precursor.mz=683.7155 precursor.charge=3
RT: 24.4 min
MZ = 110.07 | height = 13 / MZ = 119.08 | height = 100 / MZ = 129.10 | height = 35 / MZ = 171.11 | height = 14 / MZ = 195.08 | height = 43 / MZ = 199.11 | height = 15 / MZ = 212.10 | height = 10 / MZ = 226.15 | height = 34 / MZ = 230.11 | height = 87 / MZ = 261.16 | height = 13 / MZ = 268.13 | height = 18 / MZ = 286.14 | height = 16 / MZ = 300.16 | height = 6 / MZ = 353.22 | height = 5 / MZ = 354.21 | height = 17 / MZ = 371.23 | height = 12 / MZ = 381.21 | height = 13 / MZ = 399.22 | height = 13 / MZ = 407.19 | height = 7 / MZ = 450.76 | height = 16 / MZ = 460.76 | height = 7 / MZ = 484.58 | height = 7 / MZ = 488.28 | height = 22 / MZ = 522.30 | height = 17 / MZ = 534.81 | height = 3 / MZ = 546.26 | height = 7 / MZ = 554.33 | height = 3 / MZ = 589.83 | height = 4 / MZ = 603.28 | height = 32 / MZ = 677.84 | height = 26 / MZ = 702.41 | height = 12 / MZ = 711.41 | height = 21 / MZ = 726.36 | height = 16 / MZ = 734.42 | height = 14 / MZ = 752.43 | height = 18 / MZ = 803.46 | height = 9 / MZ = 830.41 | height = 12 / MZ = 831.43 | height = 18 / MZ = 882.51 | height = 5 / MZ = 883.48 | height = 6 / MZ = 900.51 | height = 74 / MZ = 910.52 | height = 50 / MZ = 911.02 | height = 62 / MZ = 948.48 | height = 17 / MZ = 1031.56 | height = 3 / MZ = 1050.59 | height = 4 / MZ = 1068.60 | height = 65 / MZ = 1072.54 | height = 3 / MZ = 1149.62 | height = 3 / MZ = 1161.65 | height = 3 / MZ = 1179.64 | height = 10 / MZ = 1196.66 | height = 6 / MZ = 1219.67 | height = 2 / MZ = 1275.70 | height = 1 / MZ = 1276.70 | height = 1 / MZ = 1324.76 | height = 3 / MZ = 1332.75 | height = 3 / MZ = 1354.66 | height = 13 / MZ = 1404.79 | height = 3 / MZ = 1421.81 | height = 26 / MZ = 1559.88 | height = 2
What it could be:
- TQPTSLPKQPAPTTIGGLNK	0.99
Modifications: none | Intensity explained: 64% | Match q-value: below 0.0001 | Measured neutral mass: 2048.125 Da | Residues whose order the peaks leave open: T1-Q2, P3-L6, P10-A11, T14-I15, G16-L18, N19-K20
Assigned peaks: y1-H2O at 129.10, internal IG at 171.11, internal PT at 199.11, b2-H2O at 212.10, internal PK at 226.15, b2 at 230.11, y2 at 261.16, internal PTS-H2O at 268.13, internal PTS at 286.14, internal PTT at 300.16, internal PKQ at 354.21, internal PTSL at 399.22, y9(2+) at 450.76, y5 at 488.28, internal PKQPA at 522.30, y11(2+) at 534.81, y12-H2O(2+) at 589.83, y7 at 702.41, y14(2+) at 711.41, y8 at 803.46, y9-H2O at 882.51, y9-NH3 at 883.48, y9 at 900.51, y18(2+) at 910.52, y18(2+) iso1 at 911.02, y11-H2O at 1050.59, y11 at 1068.60, b11 at 1149.62, y12-NH3 at 1179.64, y12 at 1196.66, y13 at 1324.76, y14-NH3 at 1404.79, y14 at 1421.81

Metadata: Material from Homo sapiens was analysed. Enzyme used for proteolysis: trypsin. Peptides were fragmented with HCD.